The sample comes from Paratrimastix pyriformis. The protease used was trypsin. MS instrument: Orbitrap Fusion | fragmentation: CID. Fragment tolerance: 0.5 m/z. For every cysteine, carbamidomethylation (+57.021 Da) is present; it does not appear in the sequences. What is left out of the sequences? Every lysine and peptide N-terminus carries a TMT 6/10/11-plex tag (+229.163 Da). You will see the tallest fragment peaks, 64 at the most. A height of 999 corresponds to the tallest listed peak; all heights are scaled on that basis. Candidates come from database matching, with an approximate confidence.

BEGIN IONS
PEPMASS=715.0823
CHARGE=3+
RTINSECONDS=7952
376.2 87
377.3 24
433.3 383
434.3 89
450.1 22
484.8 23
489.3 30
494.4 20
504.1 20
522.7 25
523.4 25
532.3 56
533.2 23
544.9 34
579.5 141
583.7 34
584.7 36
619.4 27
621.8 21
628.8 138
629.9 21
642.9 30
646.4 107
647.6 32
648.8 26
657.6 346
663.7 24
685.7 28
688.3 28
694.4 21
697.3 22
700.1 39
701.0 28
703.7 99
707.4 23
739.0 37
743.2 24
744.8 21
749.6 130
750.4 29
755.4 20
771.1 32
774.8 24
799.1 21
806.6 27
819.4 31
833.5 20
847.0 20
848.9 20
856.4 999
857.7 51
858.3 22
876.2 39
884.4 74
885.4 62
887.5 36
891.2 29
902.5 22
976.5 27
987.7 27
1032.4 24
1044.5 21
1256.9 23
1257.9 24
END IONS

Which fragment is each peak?
376.2 is y1 +K | 433.3 is y2 +G | 532.3 is y3 +V | 646.4 is y4 +N | 887.5 is y7 +GLA | 755.4 is b5 | 1044.5 is b8 +TMG | 579.5 is b9^2 +I | 628.8 is b10^2 +V | 657.6 is b11^2 +G | 749.6 is b13^2 +LA | 884.4 is b16^2 +NVG | 856.4 is b6 or b15^2 | 377.3 is y1 iso1 | 434.3 is y2 iso1 | 533.2 is y3 iso1 | 647.6 is y4 iso1

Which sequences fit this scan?
PSNNLTMGIVGLANVGK [0.99]

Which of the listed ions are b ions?
b5, b8, b9, b10, b11, b13 and b16.

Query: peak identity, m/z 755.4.
The signal at m/z 755.4 is annotated b5: the first 5 residues (PSNNL), charge 1+.